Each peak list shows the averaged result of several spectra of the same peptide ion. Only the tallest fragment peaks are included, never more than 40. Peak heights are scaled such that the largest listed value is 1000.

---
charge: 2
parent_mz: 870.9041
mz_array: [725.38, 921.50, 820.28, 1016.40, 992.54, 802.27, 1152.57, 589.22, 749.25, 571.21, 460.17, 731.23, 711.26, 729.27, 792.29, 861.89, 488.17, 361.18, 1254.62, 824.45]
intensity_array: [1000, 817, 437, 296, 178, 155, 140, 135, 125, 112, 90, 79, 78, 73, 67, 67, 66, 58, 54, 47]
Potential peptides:
#1 EGDWTC(+57.02)APVPPAVADR (0.90)
Modifications: carbamidomethylation on C6
Chemical formula: C75H113N21O25S
Intensity explained: 95%
Cleavages seen: 7 of 15
Residues whose order the peaks leave open: E1-W4, P10-V13, A14-R16
Annotation: 725.38 y7, 921.50 y9, 820.28 b7, 1016.40 b9, 992.54 y10, 802.27 b7-H2O, 1152.57 y11, 589.22 b5, 749.25 b6, 571.21 b5-H2O, 460.17 a4, 731.23 b6-H2O, 792.29 a7, 861.89 prec-H2O++, 488.17 b4, 361.18 y3, 824.45 y8

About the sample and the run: The sample was prepared from Zea mays. MS/MS fragmentation: CID.